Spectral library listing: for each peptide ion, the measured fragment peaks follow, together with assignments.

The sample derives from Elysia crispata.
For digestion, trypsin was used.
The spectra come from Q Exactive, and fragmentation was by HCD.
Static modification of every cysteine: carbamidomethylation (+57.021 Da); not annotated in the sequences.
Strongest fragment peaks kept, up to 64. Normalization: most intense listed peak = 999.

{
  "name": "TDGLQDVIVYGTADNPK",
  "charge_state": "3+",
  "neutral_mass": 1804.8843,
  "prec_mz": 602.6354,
  "Mz": [129.10,130.06,130.09,136.08,143.12,147.11,159.09,167.08,173.09,173.13,175.12,183.15,185.16,187.11,187.14,191.12,196.14,197.13,199.18,201.12,203.10,213.16,214.15,219.11,224.14,227.18,228.13,242.15,244.17,249.16,271.18,274.10,281.46,284.12,286.14,287.10,301.16,331.57,357.22,357.81,358.21,367.24,373.18,414.20,431.20,502.34,615.42,627.32,630.28,662.39,684.33,686.46,702.35,711.33,729.34,741.37,757.50,854.45,865.40,886.53,961.53,964.48,982.51,987.59],
  "int": [307,105,204,999,178,268,225,84,100,141,200,126,300,84,88,153,126,200,308,109,157,117,211,194,88,226,114,95,205,133,91,95,136,136,133,90,127,90,116,101,143,173,94,133,118,302,260,112,169,267,161,361,520,121,145,176,789,132,265,270,191,206,169,334],
  "label": ["y1-H2O","","y1-NH3","imm Y","","y1","","","","","","","","","","","","","","","","","","","","","","","y2","","","b3","","","internal DGL","","","","","","y3","","","internal DGLQ","","","","y6-H2O","b6","","y7-H2O","","y7","b7-H2O","b7","","","","y8","","","y9","",""]
}
Estimated confidence: 99%

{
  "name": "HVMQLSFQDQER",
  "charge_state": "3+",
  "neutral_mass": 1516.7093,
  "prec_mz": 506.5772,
  "Mz": [110.07,120.08,129.07,129.10,131.12,132.08,133.04,136.08,143.12,156.08,159.09,164.12,165.10,172.12,175.12,185.16,187.09,197.13,199.18,207.11,209.14,217.14,219.13,225.10,237.13,243.11,245.13,270.15,274.12,276.13,304.16,331.22,350.16,361.15,368.17,385.20,406.17,411.13,415.20,418.99,432.22,468.24,475.19,493.20,496.23,547.25,569.26,581.32,594.32,609.32,628.34,636.21,653.23,657.30,658.28,675.31,678.34,696.34,729.39,766.32,780.40,822.37,879.39,909.40],
  "int": [436,771,32,70,50,35,30,123,70,362,221,34,41,382,234,134,29,35,37,98,200,999,48,72,277,273,204,38,64,33,44,29,153,43,109,83,66,30,69,65,257,28,34,142,345,303,36,28,51,119,48,39,201,61,180,297,110,37,40,283,51,228,33,107],
  "label": ["imm H","imm F","","","","","","","","","","","","","y1","","","","","","a2","","","","b2","","","","","internal FQ","y2","","b3-H2O","","b3","","","","y3-NH3","","y3","a4","","","b4","y4","","a5","","b5","","","","y5-H2O","y5-NH3","y5","b6-H2O","","","","","y6","","y7"]
}
Estimated confidence: 99%